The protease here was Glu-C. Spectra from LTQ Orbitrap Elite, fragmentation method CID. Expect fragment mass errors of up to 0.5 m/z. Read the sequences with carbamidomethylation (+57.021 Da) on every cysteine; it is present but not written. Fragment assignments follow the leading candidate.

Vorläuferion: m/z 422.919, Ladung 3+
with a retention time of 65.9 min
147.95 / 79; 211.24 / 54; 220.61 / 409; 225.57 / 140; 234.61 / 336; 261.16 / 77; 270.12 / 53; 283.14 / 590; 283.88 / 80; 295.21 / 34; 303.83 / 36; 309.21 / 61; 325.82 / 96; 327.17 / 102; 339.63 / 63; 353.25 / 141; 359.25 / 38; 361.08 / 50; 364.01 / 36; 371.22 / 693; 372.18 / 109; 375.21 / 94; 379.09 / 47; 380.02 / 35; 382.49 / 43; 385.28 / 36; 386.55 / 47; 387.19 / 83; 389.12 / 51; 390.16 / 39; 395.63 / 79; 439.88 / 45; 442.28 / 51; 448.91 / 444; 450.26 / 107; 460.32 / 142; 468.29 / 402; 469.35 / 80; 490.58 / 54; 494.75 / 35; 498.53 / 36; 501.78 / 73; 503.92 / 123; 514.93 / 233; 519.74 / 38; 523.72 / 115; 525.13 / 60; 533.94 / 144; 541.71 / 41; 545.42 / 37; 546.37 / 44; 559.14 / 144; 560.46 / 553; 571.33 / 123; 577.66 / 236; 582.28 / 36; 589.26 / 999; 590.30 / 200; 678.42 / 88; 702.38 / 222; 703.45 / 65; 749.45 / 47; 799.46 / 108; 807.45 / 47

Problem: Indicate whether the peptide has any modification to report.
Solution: No, there is none to report.

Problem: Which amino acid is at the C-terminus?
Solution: Glutamate, E.

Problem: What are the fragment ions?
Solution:
y2: 261.16
y4: 460.32
y5: 589.26
y5++: 295.21
y6: 702.38
y7: 799.46
y8++: 448.91
b2: 270.12
b3: 371.22
b4++: 234.61
b5++: 283.14
b6: 678.42
b7: 807.45
b9++: 503.92
b10++: 560.46
y4-H2O: 442.28
y5-H2O: 571.33
b3-H2O: 353.25
b4-H2O: 450.26
b4 or b8++: 468.29
b3 M+1: 372.18
y5 M+1: 590.30
y6 M+1: 703.45

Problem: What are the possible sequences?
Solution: RLTPPIEKALE, probability 99%